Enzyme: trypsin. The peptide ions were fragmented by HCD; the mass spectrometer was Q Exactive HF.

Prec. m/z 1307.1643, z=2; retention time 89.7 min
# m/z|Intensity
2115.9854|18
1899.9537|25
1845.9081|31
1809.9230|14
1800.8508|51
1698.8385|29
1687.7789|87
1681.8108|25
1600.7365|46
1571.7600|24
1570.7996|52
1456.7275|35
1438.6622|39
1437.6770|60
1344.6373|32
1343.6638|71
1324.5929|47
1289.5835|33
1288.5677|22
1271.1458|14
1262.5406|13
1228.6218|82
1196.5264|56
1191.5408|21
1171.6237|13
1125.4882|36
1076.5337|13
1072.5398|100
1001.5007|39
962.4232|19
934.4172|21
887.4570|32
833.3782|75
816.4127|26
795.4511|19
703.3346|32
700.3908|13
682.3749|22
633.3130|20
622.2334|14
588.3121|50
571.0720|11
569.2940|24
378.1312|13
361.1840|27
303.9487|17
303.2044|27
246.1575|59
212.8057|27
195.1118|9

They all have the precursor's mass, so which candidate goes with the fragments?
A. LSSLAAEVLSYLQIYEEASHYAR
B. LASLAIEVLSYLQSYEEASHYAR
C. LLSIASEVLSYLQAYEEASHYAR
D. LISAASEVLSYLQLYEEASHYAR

Choice C (LLSIASEVLSYLQAYEEASHYAR). Matching the b and y ions to the spectrum gives 5 for A, 5 for B, 13 for C and 5 for D.

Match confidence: 0.99
Matched peaks: 246.1575 y2, 633.3130 y5, 795.4511 b8-H2O, 833.3782 y7, 962.4232 y8, 1125.4882 y9, 1196.5264 y10, 1324.5929 y11, 1437.6770 y12, 1600.7365 y13, 1687.7789 y14, 1800.8508 y15, 1899.9537 y16, 2115.9854 y18
Looks chimeric with: IYDDDFFQNLDGVANALDNIDAR, 2+, precursor 1307.60. Ions: 361.1840 y3, 588.3121 y5, 622.2334 b5, 703.3346 y6, 887.4570 y8, 1001.5007 y9, 1072.5398 y10, 1228.6218 y12, 1456.7275 y14, 1698.8385 y16, 1845.9081 y17